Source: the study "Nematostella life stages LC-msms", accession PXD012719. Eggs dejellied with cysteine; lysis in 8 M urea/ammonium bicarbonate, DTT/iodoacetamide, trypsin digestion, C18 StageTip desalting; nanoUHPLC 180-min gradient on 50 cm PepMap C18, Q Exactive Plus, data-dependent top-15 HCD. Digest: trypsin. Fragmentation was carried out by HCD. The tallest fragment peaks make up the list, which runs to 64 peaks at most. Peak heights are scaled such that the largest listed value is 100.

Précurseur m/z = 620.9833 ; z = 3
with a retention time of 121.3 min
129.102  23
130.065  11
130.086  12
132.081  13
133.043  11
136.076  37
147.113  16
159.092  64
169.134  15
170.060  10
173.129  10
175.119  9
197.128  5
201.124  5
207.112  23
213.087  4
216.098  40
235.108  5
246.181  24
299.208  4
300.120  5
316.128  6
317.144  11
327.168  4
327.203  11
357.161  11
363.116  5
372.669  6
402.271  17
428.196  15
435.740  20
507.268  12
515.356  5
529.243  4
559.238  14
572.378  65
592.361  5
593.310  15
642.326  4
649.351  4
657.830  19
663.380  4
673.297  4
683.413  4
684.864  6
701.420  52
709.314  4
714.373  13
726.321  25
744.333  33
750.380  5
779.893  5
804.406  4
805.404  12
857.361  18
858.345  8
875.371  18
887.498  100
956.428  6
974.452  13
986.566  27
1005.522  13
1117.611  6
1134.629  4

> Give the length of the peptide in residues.
It contains 17 residues.

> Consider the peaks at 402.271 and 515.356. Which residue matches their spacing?
The gap is 113.085, which matches leucine or isoleucine (L/I), residue mass 113.084.

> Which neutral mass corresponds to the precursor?
(m/z − 1.00728) × 3 = 1859.928 Da.

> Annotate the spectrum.
y1 +K at 147.113, y2 +V at 246.181, y3²⁺ +V at 173.129, y4 +G at 402.271, y5 +L at 515.356, y6 +G at 572.378, y7 +E at 701.420, y8 +W at 887.498, y9 +V at 986.566, y10 +M at 1117.611, b2 +SQ at 216.098, b3 +T at 317.144, b6 +PVC(cam) at 673.297, b7 +A at 744.333, b8 +M at 875.371, b9 +V at 974.452, y1-H2O at 129.102, y1-NH3 at 130.086, y7-H2O at 683.413, y8-NH3²⁺ at 435.740, b3-NH3 at 300.120, b7-H2O at 726.321, b8-H2O at 857.361, b8-NH3 at 858.345, b9-H2O at 956.428, PV-CO internal at 169.134, PV internal at 197.128, WE internal at 316.128, QTP internal at 327.168, GLGV internal at 327.203, PVC(cam) internal at 357.161, C(cam)AM internal at 363.116, PVC(cam)A internal at 428.196, PVC(cam)AM internal at 559.238, Imm-C(cam) at 133.043, Imm-W at 159.092

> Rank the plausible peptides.
SQTPVC(cam)AMVWEGLGVVK
Match probability: 99%